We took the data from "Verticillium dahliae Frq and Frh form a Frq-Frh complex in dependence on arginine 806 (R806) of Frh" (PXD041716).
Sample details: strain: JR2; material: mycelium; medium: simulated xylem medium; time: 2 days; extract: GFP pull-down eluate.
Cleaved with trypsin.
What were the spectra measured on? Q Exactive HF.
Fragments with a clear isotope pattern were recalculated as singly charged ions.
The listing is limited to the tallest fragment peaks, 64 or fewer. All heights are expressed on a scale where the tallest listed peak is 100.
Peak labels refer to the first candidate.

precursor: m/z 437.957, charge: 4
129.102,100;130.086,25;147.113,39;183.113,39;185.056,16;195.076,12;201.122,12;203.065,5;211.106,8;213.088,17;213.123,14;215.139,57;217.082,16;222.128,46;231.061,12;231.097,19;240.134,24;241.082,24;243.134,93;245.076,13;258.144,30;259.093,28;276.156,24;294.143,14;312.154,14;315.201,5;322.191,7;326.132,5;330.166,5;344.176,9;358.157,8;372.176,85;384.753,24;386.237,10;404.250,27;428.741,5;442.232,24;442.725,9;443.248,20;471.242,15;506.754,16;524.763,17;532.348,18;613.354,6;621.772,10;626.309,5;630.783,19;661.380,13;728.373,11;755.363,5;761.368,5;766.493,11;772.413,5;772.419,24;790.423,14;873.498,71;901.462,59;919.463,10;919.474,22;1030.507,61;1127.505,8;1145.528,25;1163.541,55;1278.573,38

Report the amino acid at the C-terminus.
The residue is lysine (K).

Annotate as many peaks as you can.
y_1 = 147.113; y_2 = 276.156; y_3 = 404.250; y_4 = 532.348; y_5 = 661.380; y_6 = 790.423; y_7 = 919.474; y_8^2+ = 524.763; y_9 = 1163.541; y_10 = 1278.573; b_2 = 243.134; b_3 = 372.176; b_4 = 471.242; y_1-H2O = 129.102; y_1-NH3 = 130.086; y_2-H2O = 258.144; y_3-H2O = 386.237; y_5-H2O^2+ = 322.191; y_6-H2O = 772.419; y_7-H2O = 901.462; y_8-H2O = 1030.507; y_9-H2O = 1145.528; y_10-H2O^2+ = 630.783; a_2 = 215.139; a_3 = 344.176; a_4 = 443.248; int DD-CO = 203.065; int DE-CO = 217.082; int DD = 231.061; int EE-CO = 231.097; int EE-H2O = 241.082; int DE = 245.076; int EE = 259.093

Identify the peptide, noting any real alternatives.
IEEVDDEEEEKKEK (confidence 99%)

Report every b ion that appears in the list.
b2, b3 and b4.

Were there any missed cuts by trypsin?
2, after K11 and K12.